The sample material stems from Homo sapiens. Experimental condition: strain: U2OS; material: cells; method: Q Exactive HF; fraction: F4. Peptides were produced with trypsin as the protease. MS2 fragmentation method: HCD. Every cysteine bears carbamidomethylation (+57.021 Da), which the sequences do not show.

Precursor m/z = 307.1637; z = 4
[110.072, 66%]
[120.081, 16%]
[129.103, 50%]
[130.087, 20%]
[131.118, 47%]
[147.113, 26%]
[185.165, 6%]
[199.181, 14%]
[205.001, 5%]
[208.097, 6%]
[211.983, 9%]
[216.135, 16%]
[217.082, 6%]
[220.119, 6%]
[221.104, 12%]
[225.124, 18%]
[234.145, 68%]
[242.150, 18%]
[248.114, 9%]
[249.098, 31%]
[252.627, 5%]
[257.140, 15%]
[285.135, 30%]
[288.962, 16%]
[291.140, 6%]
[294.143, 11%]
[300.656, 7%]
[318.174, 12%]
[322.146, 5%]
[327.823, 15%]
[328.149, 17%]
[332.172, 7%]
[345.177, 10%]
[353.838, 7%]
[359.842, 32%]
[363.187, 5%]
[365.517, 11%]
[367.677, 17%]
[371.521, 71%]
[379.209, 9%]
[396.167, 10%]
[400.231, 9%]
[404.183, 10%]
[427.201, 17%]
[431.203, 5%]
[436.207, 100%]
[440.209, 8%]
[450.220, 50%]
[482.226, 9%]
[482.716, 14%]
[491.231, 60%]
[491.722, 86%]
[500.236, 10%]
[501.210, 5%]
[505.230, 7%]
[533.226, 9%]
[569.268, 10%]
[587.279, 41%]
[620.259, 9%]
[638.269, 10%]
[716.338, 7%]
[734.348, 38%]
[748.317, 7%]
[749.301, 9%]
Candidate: ILQHFHSESK (prob. 99%)
PTMs: none
Elemental formula: C55H84N16O16
Monoisotopic mass: 1224.6251 Da
Mass error: +0.5 ppm
Bonds covered: 9 of 9
Residues whose order the peaks leave open: none
Labelled peaks: 436.207 [y7(2+)]; 491.722 [y8-NH3(2+)]; 371.521 [y9(3+)]; 234.145 [y2]; 110.072 [imm H]; 491.231 [y8-H2O(2+)]; 129.103 [y1-H2O]; 450.220 [y4]; 587.279 [y5]; 734.348 [y6]; 285.135 [y5-H2O(2+)]; 147.113 [y1]; 130.087 [y1-NH3]; 242.150 [internal LQ]; 427.201 [y7-H2O(2+)]; 367.677 [y6(2+)]; 216.135 [y2-H2O]; 120.081 [imm F]; 199.181 [a2]; 294.143 [y5(2+)]; 345.177 [y3-H2O]; 500.236 [y8(2+)]; 569.268 [y5-H2O]; 379.209 [internal LQH]; 716.338 [y6-H2O]; 217.082 [internal SE]; 291.140 [y7(3+)]; 501.210 [internal FHSE]; 363.187 [y3]